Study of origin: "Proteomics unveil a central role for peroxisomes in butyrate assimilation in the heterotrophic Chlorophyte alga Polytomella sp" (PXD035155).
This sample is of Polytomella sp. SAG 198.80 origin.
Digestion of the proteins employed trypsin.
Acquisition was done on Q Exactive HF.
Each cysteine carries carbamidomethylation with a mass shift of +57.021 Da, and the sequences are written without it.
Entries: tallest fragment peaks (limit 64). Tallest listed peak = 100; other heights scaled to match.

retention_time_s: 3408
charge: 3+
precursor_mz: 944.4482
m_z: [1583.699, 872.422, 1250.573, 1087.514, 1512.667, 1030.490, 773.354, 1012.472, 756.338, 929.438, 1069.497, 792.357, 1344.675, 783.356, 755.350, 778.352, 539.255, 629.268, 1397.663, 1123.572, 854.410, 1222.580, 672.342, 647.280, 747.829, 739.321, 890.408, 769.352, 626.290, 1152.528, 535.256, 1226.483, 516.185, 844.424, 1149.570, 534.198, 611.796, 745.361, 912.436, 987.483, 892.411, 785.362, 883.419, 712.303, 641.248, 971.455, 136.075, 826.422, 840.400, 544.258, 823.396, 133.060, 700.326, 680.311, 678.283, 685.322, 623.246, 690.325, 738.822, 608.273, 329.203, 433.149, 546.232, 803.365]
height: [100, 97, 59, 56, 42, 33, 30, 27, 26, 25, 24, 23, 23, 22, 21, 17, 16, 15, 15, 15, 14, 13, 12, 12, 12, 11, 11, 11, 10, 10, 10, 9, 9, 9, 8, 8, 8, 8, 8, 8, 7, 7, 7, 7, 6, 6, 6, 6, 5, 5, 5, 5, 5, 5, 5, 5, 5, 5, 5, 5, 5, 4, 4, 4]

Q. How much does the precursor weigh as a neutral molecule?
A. 2830.323 Da, obtained as 3 × (m/z − 1.00728).

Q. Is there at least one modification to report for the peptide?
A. No, there is none to report.

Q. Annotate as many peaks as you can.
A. [(133.060, "y1"), (678.283, "y7"), (892.411, "y9"), (539.255, "b5"), (626.290, "b6"), (773.354, "b7"), (872.422, "b8"), (929.438, "b9"), (1030.490, "b10"), (1087.514, "b11"), (544.258, "b11 2+"), (1250.573, "b12"), (1512.667, "b14"), (1583.699, "b15"), (792.357, "b15 2+"), (546.232, "y5-H2O"), (608.273, "b6-H2O"), (755.350, "b7-H2O"), (756.338, "b7-NH3"), (854.410, "b8-H2O"), (1012.472, "b10-H2O"), (1069.497, "b11-H2O"), (535.256, "b11-H2O 2+"), (690.325, "b13-H2O 2+"), (747.829, "b14-H2O 2+"), (783.356, "b15-H2O 2+"), (883.419, "b17-H2O 2+"), (745.361, "a7"), (844.424, "a8"), (1222.580, "a12"), (136.075, "Y immonium")]

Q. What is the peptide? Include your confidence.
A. ATTHQSFVGTGYFDAISGVITGGSCALN
Confidence: 99%
Also possible: none

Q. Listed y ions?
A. y1, y7 and y9.

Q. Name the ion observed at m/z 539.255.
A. m/z 539.255 is due to b5, that is, the first 5 residues (ATTHQ), charge 1+.

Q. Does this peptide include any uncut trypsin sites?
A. Missed cleavages: none.

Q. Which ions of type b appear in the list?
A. b5, b6, b7, b8, b9, b10, b11, b12, b14 and b15.